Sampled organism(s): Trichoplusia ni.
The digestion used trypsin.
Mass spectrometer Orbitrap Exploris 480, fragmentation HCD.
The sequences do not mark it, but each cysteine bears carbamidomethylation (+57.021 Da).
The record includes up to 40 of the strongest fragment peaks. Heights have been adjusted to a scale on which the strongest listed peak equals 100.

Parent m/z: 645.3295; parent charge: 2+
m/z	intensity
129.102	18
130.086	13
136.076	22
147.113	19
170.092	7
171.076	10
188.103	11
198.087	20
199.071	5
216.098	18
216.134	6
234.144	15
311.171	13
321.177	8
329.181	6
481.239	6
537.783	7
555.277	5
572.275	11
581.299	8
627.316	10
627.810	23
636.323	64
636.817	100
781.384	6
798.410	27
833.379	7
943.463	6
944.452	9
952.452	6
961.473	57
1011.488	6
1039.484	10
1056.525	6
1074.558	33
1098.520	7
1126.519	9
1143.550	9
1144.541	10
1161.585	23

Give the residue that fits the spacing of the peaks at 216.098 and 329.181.
The spacing of 113.083 matches leucine or isoleucine (L/I), whose residue mass is 113.084.

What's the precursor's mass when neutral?
1288.644 Da, i.e. (m/z − 1.00728) × 2.

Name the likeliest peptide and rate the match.
QSIYSRFSSSK
Chance of being right: 0.99

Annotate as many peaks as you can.
147.113	y1+
234.144	y2+
321.177	y3+
555.277	y5+
798.410	y7+
961.473	y8+
481.239	y8++
1074.558	y9+
537.783	y9++
1161.585	y10+
581.299	y10++
216.098	b2+
329.181	b3+
1143.550	b10+
572.275	b10++
129.102	y1-H2O+
130.086	y1-NH3+
216.134	y2-H2O+
781.384	y7-NH3+
943.463	y8-H2O+
944.452	y8-NH3+
198.087	b2-H2O+
199.071	b2-NH3+
311.171	b3-H2O+
952.452	b8-NH3+
1039.484	b9-NH3+
1126.519	b10-NH3+
188.103	a2+
636.323	precursor-H2O++
636.817	precursor-NH3++
136.076	imm Y

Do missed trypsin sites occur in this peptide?
1 missed: after R6.